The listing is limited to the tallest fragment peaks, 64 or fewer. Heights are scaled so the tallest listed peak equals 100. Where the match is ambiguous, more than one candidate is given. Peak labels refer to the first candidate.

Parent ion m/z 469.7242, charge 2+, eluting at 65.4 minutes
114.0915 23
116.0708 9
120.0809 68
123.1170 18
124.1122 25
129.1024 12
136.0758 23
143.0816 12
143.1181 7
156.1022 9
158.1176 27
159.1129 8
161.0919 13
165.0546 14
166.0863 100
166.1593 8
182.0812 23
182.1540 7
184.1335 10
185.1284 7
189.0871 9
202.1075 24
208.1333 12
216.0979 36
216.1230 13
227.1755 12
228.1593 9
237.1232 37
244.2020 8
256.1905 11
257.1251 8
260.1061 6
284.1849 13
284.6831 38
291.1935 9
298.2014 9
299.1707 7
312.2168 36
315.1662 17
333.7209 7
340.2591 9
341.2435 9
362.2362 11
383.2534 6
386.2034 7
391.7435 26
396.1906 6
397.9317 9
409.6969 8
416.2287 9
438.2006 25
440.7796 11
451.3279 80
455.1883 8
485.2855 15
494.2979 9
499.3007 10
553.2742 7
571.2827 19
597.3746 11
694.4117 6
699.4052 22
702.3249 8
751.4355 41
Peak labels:
  120.0809 immonium F
  166.0863 y1
  216.0979 b2
  237.1232 y2
  257.1251 int AQG
  260.1061 int GMA
  299.1707 int QVA
  315.1662 b3
  386.2034 b4
  553.2742 b6-18
  571.2827 b6
  702.3249 b7
Match: SQVAQGMAF
Certainty: near certain
Not ruled out: none
Modifications: none
Molecular formula: C40H63N11O13S
Calculated mass: 937.4328 Da
Precursor error: +1.2 ppm
Explained intensity: 29%
Bonds covered: 6 of 8
Protein match: Macrophage colony-stimulating factor 1 receptor (CSF1R, P07333)
Organism: Homo sapiens
Observed mass: 937.434 Da

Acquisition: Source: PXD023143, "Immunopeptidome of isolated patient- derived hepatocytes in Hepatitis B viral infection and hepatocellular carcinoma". Organism: Homo sapiens. Sample details: extract: HLA-I bound peptides (immunoprecipitation). The peptides were analyzed without enzymatic digestion. For these measurements the instrument was Orbitrap Fusion Lumos and fragmentation was done by HCD.